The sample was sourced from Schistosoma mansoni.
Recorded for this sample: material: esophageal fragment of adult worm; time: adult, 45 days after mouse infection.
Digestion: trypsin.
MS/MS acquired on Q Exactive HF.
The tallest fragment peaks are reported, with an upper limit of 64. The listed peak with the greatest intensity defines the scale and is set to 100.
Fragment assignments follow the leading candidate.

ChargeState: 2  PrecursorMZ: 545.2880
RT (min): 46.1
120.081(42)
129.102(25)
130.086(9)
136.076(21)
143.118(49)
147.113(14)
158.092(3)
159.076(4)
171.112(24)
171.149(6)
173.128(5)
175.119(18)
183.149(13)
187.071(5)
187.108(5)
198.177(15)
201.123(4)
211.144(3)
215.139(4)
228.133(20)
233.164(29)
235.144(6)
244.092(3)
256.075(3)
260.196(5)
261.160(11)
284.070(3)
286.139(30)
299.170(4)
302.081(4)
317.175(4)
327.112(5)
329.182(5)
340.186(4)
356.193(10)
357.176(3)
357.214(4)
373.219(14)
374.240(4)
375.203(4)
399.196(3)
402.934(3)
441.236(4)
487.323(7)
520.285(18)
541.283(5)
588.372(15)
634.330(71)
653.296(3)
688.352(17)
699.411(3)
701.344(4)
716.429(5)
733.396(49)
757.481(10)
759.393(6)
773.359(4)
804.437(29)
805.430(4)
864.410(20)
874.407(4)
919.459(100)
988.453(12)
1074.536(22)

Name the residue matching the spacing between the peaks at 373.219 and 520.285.
The distance between the peaks is 147.066, which fits the residue mass of phenylalanine (F), 147.068.

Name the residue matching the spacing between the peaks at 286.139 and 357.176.
With a residue mass of 71.037, alanine (A) matches the gap of 71.037.

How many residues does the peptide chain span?
Residue count: 10.

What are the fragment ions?
120.081 F immonium | 143.118 a(2) | 158.092 y(1)-NH3 | 159.076 int DA-CO | 171.112 b(2) | 175.119 y(1) | 187.071 int DA | 286.139 b(3) | 329.182 a(4) | 356.193 y(3)-NH3 | 357.176 b(4) | 373.219 y(3) | 520.285 y(4) | 634.330 y(5) | 733.396 y(6) | 804.437 y(7) | 919.459 y(8)

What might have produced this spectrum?
GIDAVNFPTR
Probability: 99%
Further peaks fit a co-eluting peptide: LGDVYVNDAFGTAHR (3+), giving 541.283 y(5) | 688.352 y(6) | 759.393 y(7) | 988.453 y(9)